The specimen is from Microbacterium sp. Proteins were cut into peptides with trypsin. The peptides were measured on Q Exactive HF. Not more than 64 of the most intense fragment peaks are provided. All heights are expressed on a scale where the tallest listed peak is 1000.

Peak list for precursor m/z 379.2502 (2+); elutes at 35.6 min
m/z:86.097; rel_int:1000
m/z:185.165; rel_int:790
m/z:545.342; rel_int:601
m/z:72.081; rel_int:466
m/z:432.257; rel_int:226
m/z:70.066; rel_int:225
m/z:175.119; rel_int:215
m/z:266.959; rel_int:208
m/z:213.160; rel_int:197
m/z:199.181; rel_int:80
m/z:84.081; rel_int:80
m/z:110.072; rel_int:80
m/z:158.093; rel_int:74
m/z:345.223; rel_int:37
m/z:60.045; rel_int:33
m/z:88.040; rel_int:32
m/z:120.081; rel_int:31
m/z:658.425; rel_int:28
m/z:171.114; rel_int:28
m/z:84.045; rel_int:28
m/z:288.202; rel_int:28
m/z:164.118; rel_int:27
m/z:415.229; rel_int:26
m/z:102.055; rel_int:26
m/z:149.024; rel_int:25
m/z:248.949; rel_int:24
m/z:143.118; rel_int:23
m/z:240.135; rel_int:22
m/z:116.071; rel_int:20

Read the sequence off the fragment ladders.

Converting the precursor at m/z 379.2502 (2+) to neutral mass gives 756.486 Da.

Reading the y ions from the C-terminus, with water plus a proton (19.018) as the start:
y1 175.119: +156.101 = R
y2 288.202: +113.083 = L/I
y3 345.223: +57.021 = G
y4 432.257: +87.034 = S
y5 545.342: +113.085 = L/I
y6 658.425: +113.083 = L/I
Interval from the last y ion to the full peptide (MH+): 99.07 = V

The matched peptide reads VIISGLR and has a calculated mass of 756.486 Da. The ladders do not distinguish L from I.

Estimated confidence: firm, 99%
Fragment assignments: 175.119 y1, 288.202 y2, 345.223 y3, 432.257 y4, 545.342 y5, 658.425 y6, 213.160 b2, 158.093 y1-NH3, 415.229 y4-NH3, 185.165 a2, 143.118 int(GL-CO), 171.114 int(GL), 60.045 S immonium, 72.081 V immonium, 86.097 L/I immonium